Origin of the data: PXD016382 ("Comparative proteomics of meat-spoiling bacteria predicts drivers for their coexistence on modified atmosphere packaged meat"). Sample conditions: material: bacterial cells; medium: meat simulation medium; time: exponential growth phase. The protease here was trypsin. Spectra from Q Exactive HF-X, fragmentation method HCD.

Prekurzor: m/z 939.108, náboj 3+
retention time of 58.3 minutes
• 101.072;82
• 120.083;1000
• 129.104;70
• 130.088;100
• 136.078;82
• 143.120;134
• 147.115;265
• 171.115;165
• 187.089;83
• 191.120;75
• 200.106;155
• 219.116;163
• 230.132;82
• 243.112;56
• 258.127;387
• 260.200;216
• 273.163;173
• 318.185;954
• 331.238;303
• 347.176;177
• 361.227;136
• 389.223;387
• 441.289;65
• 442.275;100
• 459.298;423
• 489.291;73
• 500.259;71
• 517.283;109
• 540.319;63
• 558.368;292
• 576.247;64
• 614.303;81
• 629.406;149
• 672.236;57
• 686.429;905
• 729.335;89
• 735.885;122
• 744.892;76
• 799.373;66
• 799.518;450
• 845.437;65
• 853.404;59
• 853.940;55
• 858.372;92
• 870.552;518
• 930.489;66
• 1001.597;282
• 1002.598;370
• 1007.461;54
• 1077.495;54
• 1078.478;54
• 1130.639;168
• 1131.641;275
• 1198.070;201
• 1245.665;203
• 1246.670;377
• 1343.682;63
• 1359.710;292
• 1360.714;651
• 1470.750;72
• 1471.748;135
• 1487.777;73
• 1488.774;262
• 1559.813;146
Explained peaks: 1198.070 y21++, 258.127 b2 +AW, 230.132 a2, 136.078 immonium Y
What it could be:
- AWYPVDAIDESIHEIDDDDDTPKR | 0.60
Precursor neutral mass: 2814.302 Da